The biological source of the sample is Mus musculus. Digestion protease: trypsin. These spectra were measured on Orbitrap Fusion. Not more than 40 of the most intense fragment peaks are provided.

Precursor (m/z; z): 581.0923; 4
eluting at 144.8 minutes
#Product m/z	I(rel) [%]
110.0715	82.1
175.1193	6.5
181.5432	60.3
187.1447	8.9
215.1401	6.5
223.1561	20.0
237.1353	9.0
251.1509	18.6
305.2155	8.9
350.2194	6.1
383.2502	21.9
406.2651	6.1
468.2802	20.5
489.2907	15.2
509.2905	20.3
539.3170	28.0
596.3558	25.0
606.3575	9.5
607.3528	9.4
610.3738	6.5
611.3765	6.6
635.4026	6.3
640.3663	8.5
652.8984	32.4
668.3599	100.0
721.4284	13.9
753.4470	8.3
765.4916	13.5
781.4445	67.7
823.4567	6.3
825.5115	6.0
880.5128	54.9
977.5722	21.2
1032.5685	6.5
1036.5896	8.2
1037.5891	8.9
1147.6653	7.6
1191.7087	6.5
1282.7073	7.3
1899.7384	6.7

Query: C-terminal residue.
Arginine [R].

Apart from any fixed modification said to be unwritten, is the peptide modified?
Yes, the peptide has a TMTpro tag on the N-terminus and a TMTpro tag on K14.

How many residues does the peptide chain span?
Its length is 15 residues.

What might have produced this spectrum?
{"[TMTpro]-YAEIVHLTLPDGTK[TMTpro]R": "99%"}

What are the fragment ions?
- 668.3599: b3
- 110.0715: immonium H
- 781.4445: b4
- 880.5128: b5
- 652.8984: y9²⁺
- 539.3170: b2
- 596.3558: y8²⁺
- 383.2502: y4²⁺
- 977.5722: y6
- 468.2802: b1
- 509.2905: b6²⁺
- 223.1561: internal HL-CO
- 251.1509: internal HL
- 489.2907: y6²⁺
- 721.4284: b10²⁺
- 765.4916: y4
- 607.3528: b8-H2O²⁺
- 237.1353: internal VH
- 305.2155: intact tag
- 187.1447: internal LT-CO
- 640.3663: a3
- 753.4470: a4
- 215.1401: internal LT
- 175.1193: y1
- 1191.7087: y8
- 350.2194: internal IVH

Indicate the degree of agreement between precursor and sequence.
By calculation the m/z is 581.0923, which means an error of 0.0 ppm.

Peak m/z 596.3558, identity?
m/z 596.3558 is y8²⁺: the last 8 residues (TLPDGTKR), charge 2+.

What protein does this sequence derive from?
V-type proton ATPase subunit B, brain isoform (Atp6v1b2, P62814), residues 68 to 82.

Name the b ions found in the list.
b1, b2, b3, b4, b5, b6 and b10.